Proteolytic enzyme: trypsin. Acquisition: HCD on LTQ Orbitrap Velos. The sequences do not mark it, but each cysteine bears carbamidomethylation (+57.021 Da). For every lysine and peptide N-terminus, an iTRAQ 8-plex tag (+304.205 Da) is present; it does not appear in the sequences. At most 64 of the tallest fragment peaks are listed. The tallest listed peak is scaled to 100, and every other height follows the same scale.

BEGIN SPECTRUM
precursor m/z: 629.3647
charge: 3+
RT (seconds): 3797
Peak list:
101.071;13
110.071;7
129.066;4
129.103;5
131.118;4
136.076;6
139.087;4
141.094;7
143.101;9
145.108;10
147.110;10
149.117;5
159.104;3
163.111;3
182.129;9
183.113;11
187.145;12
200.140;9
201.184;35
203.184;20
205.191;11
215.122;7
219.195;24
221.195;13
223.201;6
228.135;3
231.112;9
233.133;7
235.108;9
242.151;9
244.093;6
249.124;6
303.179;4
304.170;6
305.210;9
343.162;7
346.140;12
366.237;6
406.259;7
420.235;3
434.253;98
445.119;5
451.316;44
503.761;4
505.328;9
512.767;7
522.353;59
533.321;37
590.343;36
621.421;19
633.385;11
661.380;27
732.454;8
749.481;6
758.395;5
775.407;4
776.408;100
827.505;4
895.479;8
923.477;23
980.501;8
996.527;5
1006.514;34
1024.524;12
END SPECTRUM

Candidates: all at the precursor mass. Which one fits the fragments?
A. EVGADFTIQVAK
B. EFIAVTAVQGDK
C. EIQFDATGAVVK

Option A, EVGADFTIQVAK.

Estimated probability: 99%
Ion assignments:
101.07 imm(Q)
129.07 int. GA
200.14 int. QV-CO
228.14 int. QV
231.11 int. FT-H2O
242.15 int. IQ
244.09 int. GAD
249.12 int. FT
305.21 cleaved tag
343.16 int. VGAD
406.26 a1
434.25 b1
451.32 y1
505.33 a2
522.35 y2
533.32 b2
590.34 b3
621.42 y3
633.39 a4
661.38 b4
732.45 y4-NH3
749.48 y4
758.40 b5-H2O
776.41 b5
895.48 a6
923.48 b6
996.53 a7
1006.51 b7-H2O
1024.52 b7